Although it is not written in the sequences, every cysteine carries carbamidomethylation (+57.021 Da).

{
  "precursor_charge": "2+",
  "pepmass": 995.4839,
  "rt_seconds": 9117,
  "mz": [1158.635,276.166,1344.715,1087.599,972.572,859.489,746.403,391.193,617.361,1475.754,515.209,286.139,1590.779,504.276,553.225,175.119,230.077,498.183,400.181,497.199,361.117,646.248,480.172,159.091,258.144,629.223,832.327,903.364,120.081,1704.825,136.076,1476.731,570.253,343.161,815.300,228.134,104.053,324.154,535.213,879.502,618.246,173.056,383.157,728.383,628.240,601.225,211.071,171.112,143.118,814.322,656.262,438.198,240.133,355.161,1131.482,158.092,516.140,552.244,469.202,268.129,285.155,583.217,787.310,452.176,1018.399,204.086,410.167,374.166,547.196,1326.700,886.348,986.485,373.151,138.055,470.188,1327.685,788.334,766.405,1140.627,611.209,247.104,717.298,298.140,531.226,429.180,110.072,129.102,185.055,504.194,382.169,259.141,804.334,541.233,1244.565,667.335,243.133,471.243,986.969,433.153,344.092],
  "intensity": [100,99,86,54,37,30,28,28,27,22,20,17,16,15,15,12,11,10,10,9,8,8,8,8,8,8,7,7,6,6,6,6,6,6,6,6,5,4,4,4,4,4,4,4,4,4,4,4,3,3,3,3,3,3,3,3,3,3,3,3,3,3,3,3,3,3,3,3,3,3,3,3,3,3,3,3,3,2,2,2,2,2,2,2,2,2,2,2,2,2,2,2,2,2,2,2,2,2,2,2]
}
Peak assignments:
y1 +R: 175.119
y2 +T: 276.166
y3 +D: 391.193
y4 +I: 504.276
y5 +L: 617.361
y6 +E: 746.403
y7 +L: 859.489
y8 +L: 972.572
y9 +D: 1087.599
y10 +A: 1158.635
y11 +W: 1344.715
y12 +M: 1475.754
y13 +D: 1590.779
y14 +N: 1704.825
b2 +DG: 173.056
b3 +L: 286.139
b4 +N: 400.181
b5 +D: 515.209
b6 +M: 646.248
b7 +W: 832.327
b8 +A: 903.364
b9 +D: 1018.399
b10 +L: 1131.482
b11 +L: 1244.565
y1-NH3: 158.092
y2-NH3: 259.141
y3-NH3: 374.166
y10-H2O: 1140.627
y11-H2O: 1326.700
y11-NH3: 1327.685
b3-H2O: 268.129
b4-H2O: 382.169
b4-NH3: 383.157
b5-H2O: 497.199
b5-NH3: 498.183
b6-H2O: 628.240
b6-NH3: 629.223
b7-H2O: 814.322
b7-NH3: 815.300
a3: 258.144
a7: 804.334
precursor-H2O^2: 986.485
precursor-NH3^2: 986.969
internal GL-CO: 143.118
internal GL: 171.112
internal LN: 228.134
internal ND: 230.077
internal LE: 243.133
internal GLN: 285.155
internal LND: 343.161
internal NDM: 361.117
internal WAD: 373.151
internal DMW: 433.153
internal DLLE: 471.243
internal DMWA: 504.194
internal NDMW: 547.196
Imm-M: 104.053
Imm-W: 159.091
Sequences that fit:
* DGLNDMWADLLELIDTR: 99%
Mods: none
Chemical formula: C86H136N22O30S
Calculated monoisotopic mass: 1988.9513 Da
From protein: Spectrin beta chain, erythrocytic (Sptb, P15508)
Location: 1764-1780
Species: Mus musculus
Precursor neutral mass: 1988.953 Da
Residues the ladder does not order: D1-G2

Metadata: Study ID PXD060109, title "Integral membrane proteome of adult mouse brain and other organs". The biological source of the sample is Mus musculus. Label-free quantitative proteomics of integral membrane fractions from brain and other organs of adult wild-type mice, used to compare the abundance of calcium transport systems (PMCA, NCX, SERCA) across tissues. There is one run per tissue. Sample details: genotype: wild type; material: lung; extract: integral membrane fraction (carbonate-extracted); time: adult. Proteolytic enzyme: trypsin.